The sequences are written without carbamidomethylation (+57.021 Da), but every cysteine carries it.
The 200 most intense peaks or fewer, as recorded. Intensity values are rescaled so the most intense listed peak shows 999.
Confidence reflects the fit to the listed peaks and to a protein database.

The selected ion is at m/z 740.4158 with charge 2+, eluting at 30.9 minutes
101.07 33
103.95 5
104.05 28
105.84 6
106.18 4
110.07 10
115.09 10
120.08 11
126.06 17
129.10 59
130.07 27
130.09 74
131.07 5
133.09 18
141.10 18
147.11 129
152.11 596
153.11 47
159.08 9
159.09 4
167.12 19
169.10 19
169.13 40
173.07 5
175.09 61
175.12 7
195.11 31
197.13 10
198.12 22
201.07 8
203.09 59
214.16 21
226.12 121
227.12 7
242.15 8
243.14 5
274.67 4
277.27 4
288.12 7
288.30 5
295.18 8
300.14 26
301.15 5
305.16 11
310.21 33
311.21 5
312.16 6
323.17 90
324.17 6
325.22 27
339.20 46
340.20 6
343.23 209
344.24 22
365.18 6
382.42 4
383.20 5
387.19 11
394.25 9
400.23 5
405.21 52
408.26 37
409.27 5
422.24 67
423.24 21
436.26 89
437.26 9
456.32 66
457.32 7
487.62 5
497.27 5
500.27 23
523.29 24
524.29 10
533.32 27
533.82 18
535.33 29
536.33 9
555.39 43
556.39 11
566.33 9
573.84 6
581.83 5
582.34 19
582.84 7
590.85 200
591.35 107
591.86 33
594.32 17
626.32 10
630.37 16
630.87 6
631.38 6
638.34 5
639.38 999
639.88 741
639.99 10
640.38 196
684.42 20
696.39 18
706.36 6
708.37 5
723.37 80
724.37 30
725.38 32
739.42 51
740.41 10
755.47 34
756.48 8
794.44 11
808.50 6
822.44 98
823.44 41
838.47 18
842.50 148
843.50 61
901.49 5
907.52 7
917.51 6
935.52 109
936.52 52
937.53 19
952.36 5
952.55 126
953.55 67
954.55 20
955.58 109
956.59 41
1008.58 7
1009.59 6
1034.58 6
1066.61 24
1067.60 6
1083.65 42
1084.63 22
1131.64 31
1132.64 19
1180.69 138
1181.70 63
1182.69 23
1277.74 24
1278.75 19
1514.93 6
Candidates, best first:
1. MAPPQISAEVLK[Crotonyl]K - 99%
Formula: C67H114N16O19S
Monoisotopic mass: 1478.8167 Da
Precursor error: +0.2 ppm
Intensity explained: 69%
Bond coverage: 11 of 12
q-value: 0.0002
Protein match: Chaperone protein DnaK (dnaK, P0A6Z0)
Marked peaks:
immonium Q	101.07
immonium M	104.05
y1-H2O	129.10
y1-NH3	130.09
int(AP-CO)	141.10
y1	147.11
int(SA)	159.08
int(PP-CO)	167.12
int(AP)	169.10
a2	175.09
int(PP)	195.11
int(PQ-CO)	198.12
b2	203.09
int(QI-CO)	214.16
int(PQ)	226.12
int(PQ) M+1	227.12
int(QI)	242.15
int(SAE)	288.12
b3	300.14
int(LK[Crotonyl])	310.21
int(PPQ)	323.17
int(PPQ) M+1	324.17
y2-H2O	325.22
int(PQI)	339.20
y2	343.23
y2 M+1	344.24
int(SAEV)	387.19
int(PPQI)	436.26
int(PPQI) M+1	437.26
y3	456.32
y3 M+1	457.32
int(PQISA)	497.27
int(PPQIS)	523.29
int(PPQIS) M+1	524.29
y9-H2O²⁺	533.32
y9-H2O²⁺ M+1	533.82
y4	555.39
y4 M+1	556.39
y10-NH3²⁺	582.34
y10-NH3²⁺ M+1	582.84
y10²⁺	590.85
y10²⁺ M+1	591.35
y10²⁺ M+2	591.86
int(PPQISA)	594.32
int(PQISAE)	626.32
y11-H2O²⁺	630.37
y11-H2O²⁺ M+1	630.87
y11-H2O²⁺ M+2	631.38
b6	638.34
y11²⁺	639.38
y11²⁺ M+1	639.88
y11²⁺ M+2	640.38
y5	684.42
p²⁺	740.41
y6	755.47
y6 M+1	756.48
y7	842.50
y7 M+1	843.50
y8	955.58
y8 M+1	956.59
y9-NH3	1066.61
y9-NH3 M+1	1067.60
y9	1083.65
y10	1180.69
y10 M+1	1181.70
y10 M+2	1182.69
y11	1277.74
y11 M+1	1278.75

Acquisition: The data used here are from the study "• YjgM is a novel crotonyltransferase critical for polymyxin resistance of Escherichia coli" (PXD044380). Sample: Escherichia coli. Experimental condition: material: whole-cell protein; genotype: wild type; extract: crotonyl-lysine peptide enrichment. Peptides were produced with trypsin as the protease. Run on Q Exactive, fragmented with HCD.